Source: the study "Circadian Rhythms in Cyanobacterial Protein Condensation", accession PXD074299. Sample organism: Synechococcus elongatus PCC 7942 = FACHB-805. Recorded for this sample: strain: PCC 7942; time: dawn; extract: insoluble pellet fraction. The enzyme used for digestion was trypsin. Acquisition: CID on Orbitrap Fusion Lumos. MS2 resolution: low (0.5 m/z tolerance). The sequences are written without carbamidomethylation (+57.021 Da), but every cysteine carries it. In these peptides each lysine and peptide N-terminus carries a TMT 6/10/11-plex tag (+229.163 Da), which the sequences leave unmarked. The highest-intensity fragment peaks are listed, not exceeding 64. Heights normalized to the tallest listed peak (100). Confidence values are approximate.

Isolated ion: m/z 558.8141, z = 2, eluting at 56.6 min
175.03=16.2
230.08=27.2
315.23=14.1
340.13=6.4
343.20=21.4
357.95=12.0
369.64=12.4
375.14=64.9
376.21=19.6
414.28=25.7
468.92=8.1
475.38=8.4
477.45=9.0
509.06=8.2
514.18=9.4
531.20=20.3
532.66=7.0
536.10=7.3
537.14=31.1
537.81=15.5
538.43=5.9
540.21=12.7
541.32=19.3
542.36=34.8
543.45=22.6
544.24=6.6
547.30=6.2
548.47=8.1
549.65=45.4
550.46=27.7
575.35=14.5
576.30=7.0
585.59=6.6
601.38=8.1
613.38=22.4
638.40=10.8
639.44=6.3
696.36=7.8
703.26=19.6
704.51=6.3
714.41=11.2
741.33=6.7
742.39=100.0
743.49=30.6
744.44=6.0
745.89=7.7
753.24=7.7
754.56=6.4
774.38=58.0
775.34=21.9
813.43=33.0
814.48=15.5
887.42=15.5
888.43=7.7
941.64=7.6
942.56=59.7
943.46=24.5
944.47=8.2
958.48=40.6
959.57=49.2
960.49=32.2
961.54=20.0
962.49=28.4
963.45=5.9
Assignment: LAQAEAER [low, 50%]; IAQAEAER [low, 50%]
Peak assignments (first sequence): {"175.03": "y1", "315.23": "a1", "343.20": "b1", "375.14": "y3", "376.21": "y3 13C", "414.28": "b2", "542.36": "b3", "549.65": "parent-H2O²⁺", "575.35": "y5", "576.30": "y5 13C", "613.38": "b4", "703.26": "y6", "714.41": "a5", "742.39": "b5", "743.49": "b5 13C", "774.38": "y7", "775.34": "y7 13C", "813.43": "b6", "814.48": "b6 13C", "942.56": "b7", "943.46": "b7 13C"}